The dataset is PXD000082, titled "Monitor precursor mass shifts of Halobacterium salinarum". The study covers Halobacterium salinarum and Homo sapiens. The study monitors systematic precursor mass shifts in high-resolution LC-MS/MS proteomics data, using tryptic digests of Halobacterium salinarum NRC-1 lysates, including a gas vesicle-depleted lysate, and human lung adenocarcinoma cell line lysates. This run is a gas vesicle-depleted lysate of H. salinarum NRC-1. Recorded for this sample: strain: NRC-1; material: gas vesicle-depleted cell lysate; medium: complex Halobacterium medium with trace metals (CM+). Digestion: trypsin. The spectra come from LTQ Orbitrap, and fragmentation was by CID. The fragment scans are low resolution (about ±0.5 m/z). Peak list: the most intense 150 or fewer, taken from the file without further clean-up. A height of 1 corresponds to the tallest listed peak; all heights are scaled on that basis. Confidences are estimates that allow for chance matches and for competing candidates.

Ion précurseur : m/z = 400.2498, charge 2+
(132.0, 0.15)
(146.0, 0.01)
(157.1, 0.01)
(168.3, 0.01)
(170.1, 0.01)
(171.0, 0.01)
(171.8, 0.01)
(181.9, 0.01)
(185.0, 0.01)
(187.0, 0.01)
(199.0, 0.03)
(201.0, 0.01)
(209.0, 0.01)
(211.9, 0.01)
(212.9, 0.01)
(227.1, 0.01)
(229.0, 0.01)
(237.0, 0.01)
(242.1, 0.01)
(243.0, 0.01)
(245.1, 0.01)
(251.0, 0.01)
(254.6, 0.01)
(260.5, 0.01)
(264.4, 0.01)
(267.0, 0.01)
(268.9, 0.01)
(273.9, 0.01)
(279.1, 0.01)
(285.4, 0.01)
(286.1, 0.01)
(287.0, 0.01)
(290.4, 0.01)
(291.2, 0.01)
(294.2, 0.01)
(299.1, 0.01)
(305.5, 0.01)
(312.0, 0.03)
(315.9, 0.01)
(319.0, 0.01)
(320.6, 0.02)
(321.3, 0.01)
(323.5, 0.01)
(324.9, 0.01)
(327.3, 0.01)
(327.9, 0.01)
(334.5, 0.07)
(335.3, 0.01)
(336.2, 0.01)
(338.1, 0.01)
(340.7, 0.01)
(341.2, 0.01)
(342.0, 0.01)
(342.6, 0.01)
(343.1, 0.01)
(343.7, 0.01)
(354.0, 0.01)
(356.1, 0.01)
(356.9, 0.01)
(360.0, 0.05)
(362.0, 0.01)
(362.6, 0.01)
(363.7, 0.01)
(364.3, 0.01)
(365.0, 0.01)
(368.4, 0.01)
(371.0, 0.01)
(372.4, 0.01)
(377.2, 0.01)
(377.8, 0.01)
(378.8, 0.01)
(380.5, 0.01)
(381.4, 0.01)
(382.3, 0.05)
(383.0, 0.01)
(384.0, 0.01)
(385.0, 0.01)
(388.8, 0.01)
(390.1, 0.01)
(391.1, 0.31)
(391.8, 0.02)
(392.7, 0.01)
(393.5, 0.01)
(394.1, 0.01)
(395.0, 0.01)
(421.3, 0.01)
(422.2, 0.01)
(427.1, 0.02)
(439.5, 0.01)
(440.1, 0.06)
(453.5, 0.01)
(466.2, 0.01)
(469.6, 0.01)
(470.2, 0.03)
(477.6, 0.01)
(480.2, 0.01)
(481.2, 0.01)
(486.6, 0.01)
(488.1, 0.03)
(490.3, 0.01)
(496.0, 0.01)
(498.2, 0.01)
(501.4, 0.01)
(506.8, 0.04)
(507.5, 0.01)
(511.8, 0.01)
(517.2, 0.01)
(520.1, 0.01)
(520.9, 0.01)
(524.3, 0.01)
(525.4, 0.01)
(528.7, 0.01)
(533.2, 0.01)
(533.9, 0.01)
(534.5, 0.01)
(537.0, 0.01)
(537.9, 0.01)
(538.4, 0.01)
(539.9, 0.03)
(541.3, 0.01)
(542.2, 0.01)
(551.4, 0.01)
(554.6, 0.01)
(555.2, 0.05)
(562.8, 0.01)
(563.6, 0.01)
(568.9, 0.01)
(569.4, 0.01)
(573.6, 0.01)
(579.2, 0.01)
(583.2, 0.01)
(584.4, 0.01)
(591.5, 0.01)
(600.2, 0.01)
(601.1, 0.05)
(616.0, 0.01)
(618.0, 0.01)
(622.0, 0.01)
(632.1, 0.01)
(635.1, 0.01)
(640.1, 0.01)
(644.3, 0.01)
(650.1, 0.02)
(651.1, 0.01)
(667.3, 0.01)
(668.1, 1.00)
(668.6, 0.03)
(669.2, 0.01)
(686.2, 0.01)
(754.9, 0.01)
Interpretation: VVIQDLL
Est. probability: 99%
Modified residues: none
Formula: C37H66N8O11
Monoisotopic mass: 798.4851 Da
Mass error: -0.1 ppm
Intensity explained: 73%
Observed mass: 798.485 Da
Specificity: one end was not made by the enzyme
Labelled peaks: 132.0 = y1; 199.0 = b2; 312.0 = b3; 360.0 = y3; 391.1 = precursor-H2O^2; 440.1 = b4; 470.2 = y4-H2O; 488.1 = y4; 555.2 = b5; 601.1 = y5; 668.1 = b6